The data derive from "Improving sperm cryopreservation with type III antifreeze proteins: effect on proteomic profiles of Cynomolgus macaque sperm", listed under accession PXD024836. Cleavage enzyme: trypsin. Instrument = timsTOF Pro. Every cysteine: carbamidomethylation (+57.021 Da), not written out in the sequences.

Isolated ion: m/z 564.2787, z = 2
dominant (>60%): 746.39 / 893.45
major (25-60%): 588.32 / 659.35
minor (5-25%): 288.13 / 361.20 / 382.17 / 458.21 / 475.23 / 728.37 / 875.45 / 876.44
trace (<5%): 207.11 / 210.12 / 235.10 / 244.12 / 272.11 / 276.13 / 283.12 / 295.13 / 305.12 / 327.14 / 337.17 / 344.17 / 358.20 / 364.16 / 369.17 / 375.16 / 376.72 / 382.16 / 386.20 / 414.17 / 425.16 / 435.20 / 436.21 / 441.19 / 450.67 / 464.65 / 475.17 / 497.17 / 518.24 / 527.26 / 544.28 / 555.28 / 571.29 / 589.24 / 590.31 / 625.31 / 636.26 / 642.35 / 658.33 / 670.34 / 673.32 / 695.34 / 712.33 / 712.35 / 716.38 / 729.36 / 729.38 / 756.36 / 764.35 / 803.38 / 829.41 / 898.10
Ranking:
#1 SFFSALNWR | confident, 99%
Mods: none; Molecular formula: C54H74N14O13; Theoretical neutral mass: 1126.5560 Da; Error: -11.6 ppm; Share of listed intensity explained: 75%; Bond coverage: 6 of 8; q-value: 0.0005; Measured neutral mass: 1126.543 Da; Residues whose order the peaks leave open: S1-F2, W8-R9
Peak assignments: y_6 = 746.39; y_7 = 893.45; y_5 = 659.35; y_4 = 588.32; y_3 = 475.23; y_7-H2O = 875.45; y_6-H2O = 728.37; b_3 = 382.17; y_3-NH3 = 458.21; y_2 = 361.20; a_2 = 207.11; y_2-NH3 = 344.17; b_2 = 235.10; y_6-NH3 = 729.36; b_3-H2O = 364.16; precursor-H2O++ = 555.28; y_4-NH3 = 571.29